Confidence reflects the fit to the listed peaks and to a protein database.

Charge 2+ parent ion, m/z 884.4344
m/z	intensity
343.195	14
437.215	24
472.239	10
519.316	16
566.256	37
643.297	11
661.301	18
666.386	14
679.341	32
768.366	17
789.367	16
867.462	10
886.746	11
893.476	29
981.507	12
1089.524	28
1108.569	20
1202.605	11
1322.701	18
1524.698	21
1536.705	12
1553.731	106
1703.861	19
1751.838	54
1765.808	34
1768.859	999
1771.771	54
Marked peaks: y3 +DFR (437.22), y4 +E (566.26), y5 +L (679.34), y6 +K(hib) (893.48), y11 (1553.73), b3 +TIQ (343.20), b4 +E (472.24), b8 (1089.52), b9 +L (1202.61), y11-NH3 (1536.71), y11-H2O 2+ (768.37)
Suggested sequence: TIQEM(ox)QQK(hib)LEDFR - probable
PTMs: oxidation on M5 and hydroxyisobutyrylation on K8 | Chemical formula: C75H122N20O27S | Monoisotopic mass: 1766.8509 Da | Error: +1.9 ppm | Backbone bonds with an ion: 7 of 12 | From protein: Alpha-actinin-4 (Actn4, P57780) | Residues: 325-337

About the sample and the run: Source organism: Mus musculus. Sample details: material: kidney. The protease used was trypsin. MS/MS acquired on timsTOF Pro. Multiply charged fragments may be listed at their singly charged m/z, since the data were charge-deconvoluted.